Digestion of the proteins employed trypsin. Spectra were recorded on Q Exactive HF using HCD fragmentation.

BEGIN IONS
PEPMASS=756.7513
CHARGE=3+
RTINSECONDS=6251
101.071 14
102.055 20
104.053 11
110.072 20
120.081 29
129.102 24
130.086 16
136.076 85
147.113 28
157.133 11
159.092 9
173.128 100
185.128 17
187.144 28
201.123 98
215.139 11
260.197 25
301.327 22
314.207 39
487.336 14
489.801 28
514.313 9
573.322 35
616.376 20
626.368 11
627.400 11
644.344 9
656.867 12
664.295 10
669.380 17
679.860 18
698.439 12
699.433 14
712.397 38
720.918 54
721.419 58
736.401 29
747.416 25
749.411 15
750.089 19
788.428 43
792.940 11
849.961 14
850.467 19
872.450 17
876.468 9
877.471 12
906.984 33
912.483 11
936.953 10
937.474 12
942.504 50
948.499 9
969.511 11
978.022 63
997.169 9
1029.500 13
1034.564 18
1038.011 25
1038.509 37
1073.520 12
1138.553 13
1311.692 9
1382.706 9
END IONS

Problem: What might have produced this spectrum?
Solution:
* SLLAANNLLAGLRGEAMPSELK, almost certain, 99%

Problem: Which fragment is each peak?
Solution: 102.055 (imm E) | 104.053 (imm M) | 129.102 (y1-H2O) | 130.086 (y1-NH3) | 147.113 (y1) | 157.133 (int(LA-CO)) | 173.128 (a2) | 185.128 (int(LA)) | 201.123 (b2) | 260.197 (y2) | 314.207 (b3) | 573.322 (y5) | 644.344 (y12++) | 679.860 (y13++) | 736.401 (y14++) | 792.940 (y15++) | 849.961 (y16++) | 850.467 (y16++ isotope) | 906.984 (y17++) | 942.504 (y18++) | 969.511 (y19-NH3++) | 978.022 (y19++) | 1034.564 (y20++)

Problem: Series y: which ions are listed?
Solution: y1, y2, y5, y12, y13, y14, y15, y16, y17, y18, y19 and y20.